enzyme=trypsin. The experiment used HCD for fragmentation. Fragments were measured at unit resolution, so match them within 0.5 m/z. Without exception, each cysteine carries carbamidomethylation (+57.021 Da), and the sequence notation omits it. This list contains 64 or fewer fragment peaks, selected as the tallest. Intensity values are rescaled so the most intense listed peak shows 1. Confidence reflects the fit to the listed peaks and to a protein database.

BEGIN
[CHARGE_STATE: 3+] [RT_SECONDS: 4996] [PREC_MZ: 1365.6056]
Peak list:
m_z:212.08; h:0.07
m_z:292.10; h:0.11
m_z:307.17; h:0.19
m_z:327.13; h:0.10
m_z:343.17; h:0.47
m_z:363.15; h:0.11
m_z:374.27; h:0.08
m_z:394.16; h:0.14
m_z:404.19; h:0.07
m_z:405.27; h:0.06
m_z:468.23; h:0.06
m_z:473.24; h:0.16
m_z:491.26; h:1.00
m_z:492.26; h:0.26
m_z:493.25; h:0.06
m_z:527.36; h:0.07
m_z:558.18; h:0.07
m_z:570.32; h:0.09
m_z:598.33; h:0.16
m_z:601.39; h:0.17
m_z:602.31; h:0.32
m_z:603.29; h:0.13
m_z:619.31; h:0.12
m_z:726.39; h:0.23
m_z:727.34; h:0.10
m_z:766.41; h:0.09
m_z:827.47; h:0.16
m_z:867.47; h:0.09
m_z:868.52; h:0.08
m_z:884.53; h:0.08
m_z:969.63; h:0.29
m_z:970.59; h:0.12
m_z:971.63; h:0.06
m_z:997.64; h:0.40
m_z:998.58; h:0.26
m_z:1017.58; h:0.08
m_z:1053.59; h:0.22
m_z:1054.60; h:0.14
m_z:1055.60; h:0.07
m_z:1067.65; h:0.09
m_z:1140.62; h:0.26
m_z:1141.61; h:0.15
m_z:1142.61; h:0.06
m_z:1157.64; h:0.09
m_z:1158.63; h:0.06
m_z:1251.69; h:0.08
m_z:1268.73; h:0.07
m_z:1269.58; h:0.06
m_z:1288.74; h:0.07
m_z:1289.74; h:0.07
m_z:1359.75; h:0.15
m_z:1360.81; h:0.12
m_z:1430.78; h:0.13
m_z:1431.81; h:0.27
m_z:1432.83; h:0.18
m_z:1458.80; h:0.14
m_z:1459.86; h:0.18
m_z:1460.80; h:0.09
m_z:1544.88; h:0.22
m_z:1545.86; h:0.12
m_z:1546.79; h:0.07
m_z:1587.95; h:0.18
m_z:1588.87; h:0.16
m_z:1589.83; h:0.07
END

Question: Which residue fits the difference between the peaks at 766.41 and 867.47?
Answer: Gap: 101.06 | Match: threonine (T) | Residue mass: 101.05

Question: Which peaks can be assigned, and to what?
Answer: 307.17 y_2+, 394.16 y_3+, 491.26 y_4+, 619.31 y_5+, 766.41 y_6+, 867.47 y_7+, 1053.59 y_9+, 1268.73 y_11+, 1431.81 y_12+, 1544.88 y_13+, 343.17 b_3+, 527.36 b_5+, 598.33 b_6+, 726.39 b_7+, 827.47 b_8+, 884.53 b_9+, 997.64 b_10+, 1157.64 b_11+, 1288.74 b_12+, 1458.80 b_14+, 1587.95 b_15+, 1017.58 b_19++, 473.24 y_4-H2O+, 601.39 y_5-H2O+, 602.31 y_5-NH3+, 1251.69 y_11-NH3+, 969.63 a_10+, 1430.78 a_14+, 1140.62 y_10+ or b_21++, 492.26 y_4+ isotope, 603.29 y_5-NH3+ isotope, 727.34 b_7+ isotope, 998.58 b_10+ isotope, 1054.60 y_9+ isotope, 1158.63 b_11+ isotope, 1269.58 y_11+ isotope, 1289.74 b_12+ isotope, 1432.83 y_12+ isotope, 1545.86 y_13+ isotope, 1588.87 b_15+ isotope

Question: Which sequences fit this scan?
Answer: RADPSAQTGICMAVEGDNCVFDGVIYQSGETFQPSCK, 99%

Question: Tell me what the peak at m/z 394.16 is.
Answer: The peak at m/z 394.16 belongs to y_3+, i.e. the last 3 residues (SCK), charge 1+.

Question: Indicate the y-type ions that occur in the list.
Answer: y2, y3, y4, y5, y6, y7, y9, y11, y12 and y13.

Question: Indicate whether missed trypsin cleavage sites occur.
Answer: Yes; the enzyme missed 1, after R1.

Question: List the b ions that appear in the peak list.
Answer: b3, b5, b6, b7, b8, b9, b10, b11, b12, b14, b15 and b19.